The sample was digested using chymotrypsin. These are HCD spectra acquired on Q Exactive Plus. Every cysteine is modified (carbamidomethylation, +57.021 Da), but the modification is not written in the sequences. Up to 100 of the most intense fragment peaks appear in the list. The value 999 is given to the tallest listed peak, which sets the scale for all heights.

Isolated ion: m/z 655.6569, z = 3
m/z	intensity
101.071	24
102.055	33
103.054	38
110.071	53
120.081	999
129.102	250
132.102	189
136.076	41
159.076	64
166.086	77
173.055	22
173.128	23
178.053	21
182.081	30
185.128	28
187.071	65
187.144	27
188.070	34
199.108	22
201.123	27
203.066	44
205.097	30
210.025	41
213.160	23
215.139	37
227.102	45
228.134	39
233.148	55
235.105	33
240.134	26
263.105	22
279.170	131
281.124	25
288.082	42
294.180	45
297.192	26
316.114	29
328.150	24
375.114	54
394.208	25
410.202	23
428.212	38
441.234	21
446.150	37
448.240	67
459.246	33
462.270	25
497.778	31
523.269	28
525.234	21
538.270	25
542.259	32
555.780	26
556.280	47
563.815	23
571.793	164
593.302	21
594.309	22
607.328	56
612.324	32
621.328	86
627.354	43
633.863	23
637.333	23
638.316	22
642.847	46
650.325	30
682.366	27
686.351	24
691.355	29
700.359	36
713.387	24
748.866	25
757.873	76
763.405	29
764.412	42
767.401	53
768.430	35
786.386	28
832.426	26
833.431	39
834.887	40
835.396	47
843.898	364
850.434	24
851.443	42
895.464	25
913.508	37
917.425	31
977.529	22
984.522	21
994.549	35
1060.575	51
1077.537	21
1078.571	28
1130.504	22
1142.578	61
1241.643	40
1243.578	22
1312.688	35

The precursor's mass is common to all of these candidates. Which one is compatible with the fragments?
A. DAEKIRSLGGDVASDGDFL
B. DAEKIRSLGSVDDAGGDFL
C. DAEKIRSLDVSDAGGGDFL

A.

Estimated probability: 99%
Labelled peaks: 102.055 [Imm-E], 120.081 [Imm-F], 132.102 [y1], 159.076 [a2], 173.055 [int GD], 173.128 [int SL-CO], 187.071 [b2], 201.123 [int SL], 203.066 [int SD], 228.134 [int LGG], 279.170 [y2], 288.082 [int DGD], 316.114 [b3], 375.114 [int SDGD], 571.793 [b11(2+)], 612.324 [b12-H2O(2+)], 621.328 [b12(2+)], 691.355 [b14-H2O(2+)], 700.359 [b14(2+)], 713.387 [b6], 748.866 [b15-H2O(2+)], 757.873 [b15(2+)], 786.386 [b16(2+)], 834.887 [b17-H2O(2+)], 835.396 [b17-H2O(2+)+i], 843.898 [b17(2+)], 913.508 [b8], 917.425 [b18(2+)], 1142.578 [b11], 1241.643 [b12], 1312.688 [b13]